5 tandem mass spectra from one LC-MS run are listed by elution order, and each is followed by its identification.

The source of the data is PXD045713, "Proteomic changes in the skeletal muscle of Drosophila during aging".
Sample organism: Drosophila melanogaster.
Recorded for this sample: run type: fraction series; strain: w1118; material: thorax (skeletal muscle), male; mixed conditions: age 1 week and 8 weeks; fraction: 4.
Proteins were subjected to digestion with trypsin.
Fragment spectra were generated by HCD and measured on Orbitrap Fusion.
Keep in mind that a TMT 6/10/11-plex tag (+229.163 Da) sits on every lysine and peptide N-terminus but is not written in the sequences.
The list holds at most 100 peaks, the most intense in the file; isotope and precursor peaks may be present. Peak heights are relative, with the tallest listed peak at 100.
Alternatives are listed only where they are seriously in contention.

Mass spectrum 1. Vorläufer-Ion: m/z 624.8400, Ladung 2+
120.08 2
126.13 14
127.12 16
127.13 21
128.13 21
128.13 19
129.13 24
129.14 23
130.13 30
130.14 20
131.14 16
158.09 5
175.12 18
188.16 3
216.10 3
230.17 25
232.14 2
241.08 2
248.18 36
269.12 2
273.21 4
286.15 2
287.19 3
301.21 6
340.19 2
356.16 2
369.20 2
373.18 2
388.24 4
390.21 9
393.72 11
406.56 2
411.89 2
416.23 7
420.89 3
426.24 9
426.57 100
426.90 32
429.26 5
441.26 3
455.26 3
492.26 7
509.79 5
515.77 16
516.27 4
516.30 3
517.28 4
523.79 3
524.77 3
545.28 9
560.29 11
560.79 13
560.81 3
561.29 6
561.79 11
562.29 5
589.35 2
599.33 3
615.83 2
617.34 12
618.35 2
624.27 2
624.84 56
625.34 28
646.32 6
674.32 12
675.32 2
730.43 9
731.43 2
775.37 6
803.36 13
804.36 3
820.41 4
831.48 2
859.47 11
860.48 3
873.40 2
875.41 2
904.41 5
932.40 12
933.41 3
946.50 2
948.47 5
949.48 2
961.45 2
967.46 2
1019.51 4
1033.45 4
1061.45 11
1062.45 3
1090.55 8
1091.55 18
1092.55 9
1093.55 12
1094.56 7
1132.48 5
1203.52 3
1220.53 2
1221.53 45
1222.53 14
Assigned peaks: 624.84 [precursor++] | 130.13 [reporter ion] | 625.34 [precursor++ 13C] | 230.17 [cleaved tag] | 129.13 [reporter ion] | 129.14 [reporter ion] | 128.13 [reporter ion] | 127.13 [reporter ion] | 130.14 [reporter ion] | 128.13 [reporter ion] | 175.12 [y1+] | 131.14 [reporter ion] | 127.12 [reporter ion] | 126.13 [reporter ion] | 617.34 [b4+] | 859.47 [b6+] | 730.43 [b5+] | 390.21 [y3+] | 301.21 [b1+] | 158.09 [y1-NH3+] | 429.26 [b2+] | 948.47 [y8+] | 273.21 [a1+] | 820.41 [y7+] | 516.30 [b3+] | 599.33 [b4-H2O+] | 860.48 [b6+ 13C] | 946.50 [b7+] | 373.18 [y3-NH3+] | 615.83 [precursor-H2O++] | 286.15 [y2-NH3+] | 731.43 [b5+ 13C] | 831.48 [a6+] | 618.35 [b4+ 13C] | 589.35 [a4+] | 949.48 [y8+ 13C]
Assignment: AQSTLESQR
Chance of being right: 0.99

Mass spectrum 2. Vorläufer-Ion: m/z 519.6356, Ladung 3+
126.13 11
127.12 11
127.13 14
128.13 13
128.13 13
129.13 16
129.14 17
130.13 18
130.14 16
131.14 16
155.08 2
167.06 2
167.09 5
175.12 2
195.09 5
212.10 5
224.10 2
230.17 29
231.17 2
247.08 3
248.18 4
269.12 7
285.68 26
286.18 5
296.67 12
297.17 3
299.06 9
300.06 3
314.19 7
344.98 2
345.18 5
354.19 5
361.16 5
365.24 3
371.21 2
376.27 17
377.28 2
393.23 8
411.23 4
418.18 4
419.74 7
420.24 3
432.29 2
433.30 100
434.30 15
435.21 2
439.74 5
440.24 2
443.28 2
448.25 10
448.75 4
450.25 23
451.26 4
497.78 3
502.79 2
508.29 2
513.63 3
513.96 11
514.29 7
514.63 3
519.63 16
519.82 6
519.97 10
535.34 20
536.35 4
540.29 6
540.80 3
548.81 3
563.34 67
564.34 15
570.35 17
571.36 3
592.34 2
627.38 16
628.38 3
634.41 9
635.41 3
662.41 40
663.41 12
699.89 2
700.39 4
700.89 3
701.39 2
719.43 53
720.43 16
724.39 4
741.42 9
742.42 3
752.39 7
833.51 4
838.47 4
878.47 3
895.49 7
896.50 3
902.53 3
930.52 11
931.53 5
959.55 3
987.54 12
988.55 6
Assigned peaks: 433.30 [y2+] | 563.34 [b3+] | 719.43 [b5+] | 662.41 [b4+] | 230.17 [cleaved tag] | 285.68 [y3++] | 450.25 [b2+] | 535.34 [a3+] | 130.13 [reporter ion] | 129.14 [reporter ion] | 376.27 [y1+] | 570.35 [y3+] | 720.43 [b5+ 13C] | 130.14 [reporter ion] | 131.14 [reporter ion] | 129.13 [reporter ion] | 627.38 [y4+] | 519.63 [precursor+++] | 564.34 [b3+ 13C] | 434.30 [y2+ 13C] | 127.13 [reporter ion] | 128.13 [reporter ion] | 128.13 [reporter ion] | 987.54 [b8+] | 663.41 [b4+ 13C] | 127.12 [reporter ion] | 513.96 [precursor-NH3+++] | 930.52 [b7+] | 126.13 [reporter ion] | 519.97 [precursor+++ 13C] | 448.25 [y7++] | 634.41 [a4+] | 741.42 [y5+] | 393.23 [b1+] | 895.49 [y7+] | 514.29 [precursor-NH3+++ 13C] | 314.19 [y4++] | 419.74 [y6++] | 269.12 [int GPN] | 988.55 [b8+ 13C] | 439.74 [y7-NH3++] | 286.18 [y3++ 13C] | 167.09 [int GH-CO] | 195.09 [int GH] | 931.53 [b7+ 13C] | 212.10 [int PN] | 536.35 [a3+ 13C] | 411.23 [y6-NH3++] | 451.26 [b2+ 13C] | 448.75 [y7++ 13C] | 838.47 [y6+] | 724.39 [y5-NH3+] | 878.47 [y7-NH3+] | 513.63 [precursor-H2O+++] | 628.38 [y4+ 13C] | 902.53 [a7+] | 571.36 [y3+ 13C] | 365.24 [a1+] | 742.42 [y5+ 13C] | 635.41 [a4+ 13C] | 896.50 [y7+ 13C] | 959.55 [a8+] | 420.24 [y6++ 13C] | 497.78 [y8++] | 514.63 [precursor-NH3+++ 13C2] | 377.28 [y1+ 13C] | 440.24 [y7-NH3++ 13C] | 231.17 [cleaved tag 13C] | 371.21 [y5++] | 155.08 [int GP]
Assignment: YGLVGPNGHGK
Chance of being right: 0.99

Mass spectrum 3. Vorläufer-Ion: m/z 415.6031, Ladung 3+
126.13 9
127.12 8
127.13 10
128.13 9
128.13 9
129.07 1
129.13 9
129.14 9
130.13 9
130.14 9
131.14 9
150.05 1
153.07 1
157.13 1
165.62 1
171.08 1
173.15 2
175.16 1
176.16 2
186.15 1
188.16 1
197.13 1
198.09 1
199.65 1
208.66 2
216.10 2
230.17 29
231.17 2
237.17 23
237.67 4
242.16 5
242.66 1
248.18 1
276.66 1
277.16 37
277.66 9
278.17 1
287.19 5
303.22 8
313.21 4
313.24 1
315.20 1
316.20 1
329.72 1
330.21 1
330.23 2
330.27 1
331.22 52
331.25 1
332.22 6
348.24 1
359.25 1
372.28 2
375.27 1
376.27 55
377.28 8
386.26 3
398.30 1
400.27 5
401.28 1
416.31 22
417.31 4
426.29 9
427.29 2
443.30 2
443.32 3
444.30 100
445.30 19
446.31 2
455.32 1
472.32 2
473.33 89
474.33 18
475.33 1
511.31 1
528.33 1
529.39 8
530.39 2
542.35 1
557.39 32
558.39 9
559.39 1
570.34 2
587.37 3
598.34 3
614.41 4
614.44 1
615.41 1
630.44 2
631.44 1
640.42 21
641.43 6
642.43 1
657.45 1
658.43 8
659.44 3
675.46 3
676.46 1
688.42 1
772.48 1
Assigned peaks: 444.30 [b2+] | 473.33 [y2+] | 376.27 [y1+] | 331.22 [b1+] | 557.39 [b3+] | 230.17 [cleaved tag] | 237.17 [y2++] | 640.42 [b4-H2O+] | 445.30 [b2+ 13C] | 474.33 [y2+ 13C] | 127.13 [reporter ion] | 128.13 [reporter ion] | 129.14 [reporter ion] | 128.13 [reporter ion] | 130.13 [reporter ion] | 130.14 [reporter ion] | 129.13 [reporter ion] | 131.14 [reporter ion] | 558.39 [b3+ 13C] | 126.13 [reporter ion] | 426.29 [b2-H2O+] | 127.12 [reporter ion] | 303.22 [a1+] | 377.28 [y1+ 13C] | 529.39 [a3+] | 658.43 [b4+] | 641.43 [b4-H2O+ 13C] | 332.22 [b1+ 13C] | 237.67 [y2++ 13C] | 587.37 [y3+] | 659.44 [b4+ 13C] | 216.10 [int TN] | 231.17 [cleaved tag 13C] | 530.39 [a3+ 13C] | 630.44 [a4+] | 570.34 [y3-NH3+] | 446.31 [b2+ 13C2] | 427.29 [b2-H2O+ 13C] | 772.48 [b5+] | 475.33 [y2+ 13C2] | 359.25 [y1-NH3+] | 455.32 [y2-H2O+] | 688.42 [y4+] | 631.44 [a4+ 13C] | 198.09 [int TN-H2O] | 559.39 [b3+ 13C2] | 642.43 [b4-H2O+ 13C2]
Assignment: TIITNPK
Chance of being right: 0.99

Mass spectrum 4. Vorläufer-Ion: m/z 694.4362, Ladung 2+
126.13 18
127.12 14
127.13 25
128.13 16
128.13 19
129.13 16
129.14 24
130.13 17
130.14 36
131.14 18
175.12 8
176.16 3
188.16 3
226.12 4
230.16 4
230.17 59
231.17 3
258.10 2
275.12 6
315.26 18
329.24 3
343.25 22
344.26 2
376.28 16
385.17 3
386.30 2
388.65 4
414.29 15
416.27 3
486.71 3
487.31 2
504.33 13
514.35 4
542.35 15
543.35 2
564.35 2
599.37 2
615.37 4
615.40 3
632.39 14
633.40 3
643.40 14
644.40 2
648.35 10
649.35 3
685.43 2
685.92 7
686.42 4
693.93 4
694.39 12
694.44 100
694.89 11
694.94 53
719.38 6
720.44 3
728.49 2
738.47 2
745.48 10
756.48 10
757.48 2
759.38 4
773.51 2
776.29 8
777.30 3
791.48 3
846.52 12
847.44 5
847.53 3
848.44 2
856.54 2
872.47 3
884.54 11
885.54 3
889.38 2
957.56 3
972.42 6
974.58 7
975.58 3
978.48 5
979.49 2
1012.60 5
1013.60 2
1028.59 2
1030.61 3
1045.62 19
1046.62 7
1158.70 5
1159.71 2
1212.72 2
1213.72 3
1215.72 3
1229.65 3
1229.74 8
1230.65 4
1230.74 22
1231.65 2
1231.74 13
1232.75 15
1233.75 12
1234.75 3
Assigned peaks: 694.44 [precursor++] | 230.17 [cleaved tag] | 694.94 [precursor++ 13C] | 130.14 [reporter ion] | 127.13 [reporter ion] | 129.14 [reporter ion] | 343.25 [b1+] | 1045.62 [y7+] | 128.13 [reporter ion] | 126.13 [reporter ion] | 131.14 [reporter ion] | 315.26 [a1+] | 130.13 [reporter ion] | 129.13 [reporter ion] | 376.28 [y1+] | 128.13 [reporter ion] | 414.29 [b2+] | 542.35 [b3+] | 632.39 [y3+] | 127.12 [reporter ion] | 643.40 [b4+] | 504.33 [y2+] | 846.52 [y5+] | 884.54 [b6+] | 745.48 [y4+] | 756.48 [b5+] | 1046.62 [y7+ 13C] | 685.92 [precursor-NH3++] | 974.58 [y6+] | 1012.60 [b7+] | 615.37 [y3-NH3+] | 686.42 [precursor-NH3++ 13C] | 514.35 [a3+] | 847.53 [y5+ 13C] | 231.17 [cleaved tag 13C] | 885.54 [b6+ 13C] | 615.40 [a4+] | 957.56 [y6-NH3+] | 975.58 [y6+ 13C] | 633.40 [y3+ 13C] | 644.40 [b4+ 13C] | 757.48 [b5+ 13C] | 386.30 [a2+] | 543.35 [b3+ 13C] | 487.31 [y2-NH3+] | 728.49 [a5+] | 738.47 [b5-H2O+] | 685.43 [precursor-H2O++] | 1028.59 [y7-NH3+] | 856.54 [a6+] | 344.26 [b1+ 13C] | 1013.60 [b7+ 13C]
Assignment: IAQTLQQK
Chance of being right: 0.99

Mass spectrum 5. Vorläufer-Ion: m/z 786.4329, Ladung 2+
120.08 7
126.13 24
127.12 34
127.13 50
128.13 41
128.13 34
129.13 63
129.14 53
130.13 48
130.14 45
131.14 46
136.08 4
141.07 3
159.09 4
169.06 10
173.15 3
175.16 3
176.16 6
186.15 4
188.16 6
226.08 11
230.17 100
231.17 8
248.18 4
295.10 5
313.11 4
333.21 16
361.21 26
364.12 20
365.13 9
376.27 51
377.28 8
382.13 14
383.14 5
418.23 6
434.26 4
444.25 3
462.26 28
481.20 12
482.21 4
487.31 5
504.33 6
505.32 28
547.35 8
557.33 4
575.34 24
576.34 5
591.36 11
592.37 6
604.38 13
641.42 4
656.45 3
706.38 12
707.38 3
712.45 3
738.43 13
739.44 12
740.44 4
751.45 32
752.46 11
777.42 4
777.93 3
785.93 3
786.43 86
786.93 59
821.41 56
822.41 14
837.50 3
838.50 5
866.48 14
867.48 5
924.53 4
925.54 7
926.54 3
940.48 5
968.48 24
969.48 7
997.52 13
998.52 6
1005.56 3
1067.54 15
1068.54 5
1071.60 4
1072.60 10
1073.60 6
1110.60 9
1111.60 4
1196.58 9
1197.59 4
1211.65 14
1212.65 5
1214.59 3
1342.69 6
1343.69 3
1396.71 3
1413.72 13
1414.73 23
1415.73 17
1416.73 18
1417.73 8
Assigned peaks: 230.17 [cleaved tag] | 786.43 [precursor++] | 129.13 [reporter ion] | 786.93 [precursor++ 13C] | 821.41 [b5+] | 129.14 [reporter ion] | 376.27 [y1+] | 127.13 [reporter ion] | 130.13 [reporter ion] | 131.14 [reporter ion] | 130.14 [reporter ion] | 128.13 [reporter ion] | 128.13 [reporter ion] | 127.12 [reporter ion] | 751.45 [y4+] | 505.32 [y2+] | 462.26 [b2+] | 361.21 [b1+] | 575.34 [b3+] | 968.48 [b6+] | 126.13 [reporter ion] | 333.21 [a1+] | 1067.54 [b7+] | 866.48 [y5+] | 822.41 [b5+ 13C] | 1211.65 [y8+] | 604.38 [y3+] | 997.52 [y6+] | 706.38 [b4+] | 752.46 [y4+ 13C] | 1196.58 [b8+] | 1110.60 [y7+] | 547.35 [a3+] | 231.17 [cleaved tag 13C] | 377.28 [y1+ 13C] | 120.08 [imm. F] | 969.48 [b6+ 13C] | 998.52 [y6+ 13C] | 867.48 [y5+ 13C] | 1212.65 [y8+ 13C] | 576.34 [b3+ 13C] | 1068.54 [b7+ 13C] | 487.31 [y2-H2O+] | 940.48 [a6+] | 557.33 [b3-H2O+] | 1111.60 [y7+ 13C] | 434.26 [a2+] | 777.42 [precursor-H2O++] | 1197.59 [b8+ 13C] | 777.93 [precursor-H2O++ 13C] | 444.25 [b2-H2O+] | 707.38 [b4+ 13C]
Assignment: MTLMDFVEK
Chance of being right: 0.99